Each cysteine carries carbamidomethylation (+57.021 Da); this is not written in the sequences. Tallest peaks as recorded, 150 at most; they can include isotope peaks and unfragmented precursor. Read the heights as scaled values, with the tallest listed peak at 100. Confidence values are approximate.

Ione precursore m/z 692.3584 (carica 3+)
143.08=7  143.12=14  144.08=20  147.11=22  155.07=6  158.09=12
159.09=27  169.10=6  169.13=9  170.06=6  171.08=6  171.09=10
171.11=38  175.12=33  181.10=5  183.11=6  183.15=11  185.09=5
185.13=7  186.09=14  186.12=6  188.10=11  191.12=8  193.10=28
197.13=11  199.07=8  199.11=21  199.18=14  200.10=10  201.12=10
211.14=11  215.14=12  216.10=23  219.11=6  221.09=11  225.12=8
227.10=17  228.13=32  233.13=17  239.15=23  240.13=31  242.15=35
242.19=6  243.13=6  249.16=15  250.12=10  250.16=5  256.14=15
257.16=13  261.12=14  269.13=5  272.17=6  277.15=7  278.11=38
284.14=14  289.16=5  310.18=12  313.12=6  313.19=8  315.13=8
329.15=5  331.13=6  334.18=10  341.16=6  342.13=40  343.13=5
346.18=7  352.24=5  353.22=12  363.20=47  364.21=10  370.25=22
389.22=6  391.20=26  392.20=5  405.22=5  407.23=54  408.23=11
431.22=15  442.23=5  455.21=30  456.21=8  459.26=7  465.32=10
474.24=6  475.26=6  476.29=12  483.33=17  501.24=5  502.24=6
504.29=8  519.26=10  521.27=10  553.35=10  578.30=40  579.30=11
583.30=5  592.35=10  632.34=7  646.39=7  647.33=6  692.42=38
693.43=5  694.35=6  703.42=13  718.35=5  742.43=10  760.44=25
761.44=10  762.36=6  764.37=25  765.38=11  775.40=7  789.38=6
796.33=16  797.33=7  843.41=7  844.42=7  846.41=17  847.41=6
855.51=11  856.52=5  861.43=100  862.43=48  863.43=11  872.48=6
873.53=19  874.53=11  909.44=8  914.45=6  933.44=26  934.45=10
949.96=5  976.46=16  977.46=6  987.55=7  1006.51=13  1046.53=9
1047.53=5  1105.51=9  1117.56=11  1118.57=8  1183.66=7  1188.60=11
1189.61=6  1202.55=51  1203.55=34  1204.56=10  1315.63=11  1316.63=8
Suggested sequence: LGGYLQKLPEDPWGNPYK
Conf.: very high, 99%
Next best: n/a
PTMs: none; Elemental formula: C98H143N23O27; Monoisotopic mass: 2074.0524 Da; Mass error: +0.5 ppm; Explained intensity: 49%; Bond coverage: 16 of 17; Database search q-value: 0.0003; Protein match: Type II secretion system core protein G (gspG, A0A0K2GCE2); Organism: Nitrospira moscoviensis; Residues the ladder does not order: L1-G2
Peaks accounted for: y1 = 147.11, y2 = 310.18, y3 = 407.23, y4 = 521.27, y5 = 578.30, y6 = 764.37, y7 = 861.43, y7++ = 431.22, y8 = 976.46, y9 = 1105.51, y10 = 1202.55, y11 = 1315.63, b2 = 171.11, b3 = 228.13, b4 = 391.20, b5 = 504.29, b6 = 632.34, b7 = 760.44, b8 = 873.53, y3-H2O = 389.22, b7-H2O = 742.43, b8-H2O = 855.51, a2 = 143.12, a4 = 363.20, a5 = 476.29, int. GNP = 269.13, int. GGY = 278.11, int. GYL = 334.18, int. PWG = 341.16, int. PED = 342.13, int. LQK = 370.25, int. PWGN = 455.21, int. LQKL = 483.33, immonium W = 159.09, int. PED isotope = 343.13, a4 isotope = 364.21, b4 isotope = 392.20, y3 isotope = 408.23, int. PWGN isotope = 456.21, y5 isotope = 579.30, b7 isotope = 761.44, b8-H2O isotope = 856.52, y7 isotope = 862.43, y7 2nd isotope = 863.43, b8 isotope = 874.53, y8 isotope = 977.46, y10 isotope = 1203.55, y10 2nd isotope = 1204.56, y11 isotope = 1316.63

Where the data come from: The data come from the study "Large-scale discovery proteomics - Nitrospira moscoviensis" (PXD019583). The sample is from Nitrospira moscoviensis. Sample details: strain: M-1; genome: NZ_CP011801.1; material: cells; medium: NOB mineral salts medium with nitrite; setting: membrane bioreactor, steady state; extract: membrane protein fraction (DDM solubilised). The protein sample was treated with trypsin for digestion. The instrument in this experiment was Q Exactive.